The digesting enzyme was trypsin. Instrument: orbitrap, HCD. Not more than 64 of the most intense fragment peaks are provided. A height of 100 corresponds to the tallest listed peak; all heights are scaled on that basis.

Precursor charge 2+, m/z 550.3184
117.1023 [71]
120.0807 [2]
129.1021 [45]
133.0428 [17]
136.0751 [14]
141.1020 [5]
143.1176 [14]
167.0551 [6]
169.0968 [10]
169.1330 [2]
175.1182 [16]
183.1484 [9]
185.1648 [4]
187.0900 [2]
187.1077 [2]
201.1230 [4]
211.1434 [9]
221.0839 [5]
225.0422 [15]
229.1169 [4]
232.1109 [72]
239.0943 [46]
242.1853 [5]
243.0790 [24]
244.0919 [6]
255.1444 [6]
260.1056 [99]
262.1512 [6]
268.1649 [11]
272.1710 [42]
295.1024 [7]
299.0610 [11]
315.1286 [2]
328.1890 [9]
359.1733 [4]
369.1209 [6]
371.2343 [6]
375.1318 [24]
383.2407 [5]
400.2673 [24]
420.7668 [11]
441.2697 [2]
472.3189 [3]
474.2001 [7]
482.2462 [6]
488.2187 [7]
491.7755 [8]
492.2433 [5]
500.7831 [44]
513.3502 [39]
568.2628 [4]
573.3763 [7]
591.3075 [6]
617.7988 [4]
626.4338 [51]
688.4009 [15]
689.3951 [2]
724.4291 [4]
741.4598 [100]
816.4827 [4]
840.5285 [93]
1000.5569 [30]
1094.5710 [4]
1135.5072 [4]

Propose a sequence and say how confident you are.
1) VC(+57.02)VDLLKPR, probability 99%

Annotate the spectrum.
133.0428 is imm(C(cam)) | 175.1182 is y1 | 201.1230 is internal DL-CO | 229.1169 is internal DL | 232.1109 is a2 | 242.1853 is internal LK | 255.1444 is y2-NH3 | 260.1056 is b2 | 272.1710 is y2 | 359.1733 is b3 | 371.2343 is y6^2+ | 375.1318 is internal C(+57.02)VD | 383.2407 is y3-NH3 | 400.2673 is y3 | 420.7668 is y7^2+ | 441.2697 is internal VDLL | 474.2001 is b4 | 488.2187 is internal C(+57.02)VDL | 491.7755 is y8-H2O^2+ | 500.7831 is y8^2+ | 513.3502 is y4 | 626.4338 is y5 | 724.4291 is y6-NH3 | 741.4598 is y6 | 840.5285 is y7 | 1000.5569 is y8

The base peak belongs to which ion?
The peak at m/z 741.4598 is the ion y6, which here means the last 6 residues (DLLKPR), charge 1+.

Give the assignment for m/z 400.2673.
Peak at m/z 400.2673, assigned y3: the last 3 residues (KPR), charge 1+.